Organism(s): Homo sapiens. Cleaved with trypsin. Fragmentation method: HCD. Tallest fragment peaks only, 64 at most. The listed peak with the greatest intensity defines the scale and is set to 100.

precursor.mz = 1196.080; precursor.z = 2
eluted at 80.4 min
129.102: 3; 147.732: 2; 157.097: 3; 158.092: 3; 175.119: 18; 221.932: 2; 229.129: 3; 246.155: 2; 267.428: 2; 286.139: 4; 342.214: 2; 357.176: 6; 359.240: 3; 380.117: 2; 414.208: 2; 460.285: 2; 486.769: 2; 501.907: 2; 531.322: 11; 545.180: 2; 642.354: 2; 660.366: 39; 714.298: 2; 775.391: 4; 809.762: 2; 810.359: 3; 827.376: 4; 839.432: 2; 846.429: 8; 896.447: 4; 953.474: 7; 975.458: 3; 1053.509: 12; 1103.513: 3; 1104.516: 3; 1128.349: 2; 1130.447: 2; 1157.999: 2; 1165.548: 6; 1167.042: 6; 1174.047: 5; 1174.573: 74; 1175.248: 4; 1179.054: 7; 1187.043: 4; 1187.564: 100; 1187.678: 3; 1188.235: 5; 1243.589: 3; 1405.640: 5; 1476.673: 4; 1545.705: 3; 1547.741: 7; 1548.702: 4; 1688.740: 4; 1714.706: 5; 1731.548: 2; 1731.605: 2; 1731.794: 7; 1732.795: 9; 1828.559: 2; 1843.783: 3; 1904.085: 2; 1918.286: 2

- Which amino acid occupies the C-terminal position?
  R, arginine.

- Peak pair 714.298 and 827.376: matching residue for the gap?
  A gap of 113.078 fits leucine or isoleucine (L/I), residue mass 113.084.

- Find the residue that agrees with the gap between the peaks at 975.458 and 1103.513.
  Difference 128.055, in line with glutamine (Q) (residue mass 128.059).

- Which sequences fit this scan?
  (carb)-LEAENNLAAYRQEADEATLAR - firm, 99%

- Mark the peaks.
  y1 = 175.119, y2 = 246.155, y3 = 359.240, y4 = 460.285, y5 = 531.322, y6 = 660.366, y7 = 775.391, y8 = 846.429, y9 = 975.458, y10 = 1103.513, y15++ = 839.432, y16++ = 896.447, y17++ = 953.474, y19++ = 1053.509, b1 = 157.097, b2 = 286.139, b3 = 357.176, b6 = 714.298, b7 = 827.376, b13 = 1545.705, b15 = 1731.794, y1-NH3 = 158.092, y2-NH3 = 229.129, y3-NH3 = 342.214, y6-H2O = 642.354, y14-NH3 = 1547.741, b7-NH3 = 810.359, b16-NH3 = 1843.783, a1 = 129.102, p-NH3++ = 1187.564, internal RQE = 414.208, y10 13C = 1104.516, b15 13C = 1732.795

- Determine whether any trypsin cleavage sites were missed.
  1 missed, following R11.

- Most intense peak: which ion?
  m/z 1187.564 = p-NH3++; the whole peptide after loss of ammonia.